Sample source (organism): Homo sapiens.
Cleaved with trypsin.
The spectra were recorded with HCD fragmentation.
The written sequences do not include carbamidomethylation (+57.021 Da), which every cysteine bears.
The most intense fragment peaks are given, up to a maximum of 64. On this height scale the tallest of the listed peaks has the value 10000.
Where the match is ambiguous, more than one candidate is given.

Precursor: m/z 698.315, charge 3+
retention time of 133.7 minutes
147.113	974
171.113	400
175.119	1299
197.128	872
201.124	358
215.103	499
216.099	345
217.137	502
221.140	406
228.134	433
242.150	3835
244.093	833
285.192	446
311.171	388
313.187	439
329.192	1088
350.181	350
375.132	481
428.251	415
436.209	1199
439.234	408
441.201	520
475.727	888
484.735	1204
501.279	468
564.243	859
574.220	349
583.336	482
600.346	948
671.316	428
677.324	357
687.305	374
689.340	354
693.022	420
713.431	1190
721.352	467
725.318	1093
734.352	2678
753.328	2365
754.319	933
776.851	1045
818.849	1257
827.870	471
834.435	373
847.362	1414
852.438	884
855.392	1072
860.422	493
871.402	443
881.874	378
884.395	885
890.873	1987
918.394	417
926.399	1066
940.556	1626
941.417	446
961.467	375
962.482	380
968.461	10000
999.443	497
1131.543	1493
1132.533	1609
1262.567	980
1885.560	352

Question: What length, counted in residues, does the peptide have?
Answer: It has 20 residues.

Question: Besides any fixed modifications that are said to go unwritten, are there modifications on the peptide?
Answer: No, none.

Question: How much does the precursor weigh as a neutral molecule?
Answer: 2091.923 Da. Working: subtract the proton mass 1.00728 from the m/z, then multiply by 3.

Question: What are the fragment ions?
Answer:
m/z 175.119: y1
m/z 564.243: y4
m/z 677.324: y5
m/z 734.352: y6
m/z 871.402: y7
m/z 436.209: y7^2
m/z 968.461: y8
m/z 484.735: y8^2
m/z 1262.567: y10
m/z 753.328: y13^2
m/z 818.849: y14^2
m/z 847.362: y15^2
m/z 890.873: y16^2
m/z 926.399: y17^2
m/z 242.150: b3
m/z 313.187: b4
m/z 475.727: y8-H2O^2
m/z 687.305: y11-H2O^2
m/z 881.874: y16-H2O^2
m/z 439.234: b6-H2O
m/z 285.192: a4
m/z 171.113: internal-GL
m/z 216.099: internal-ASG
m/z 244.093: internal-GGE
m/z 375.132: internal-MGGE

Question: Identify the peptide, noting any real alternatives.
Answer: AGLASGMGGEMYPHGLEMER (near certain)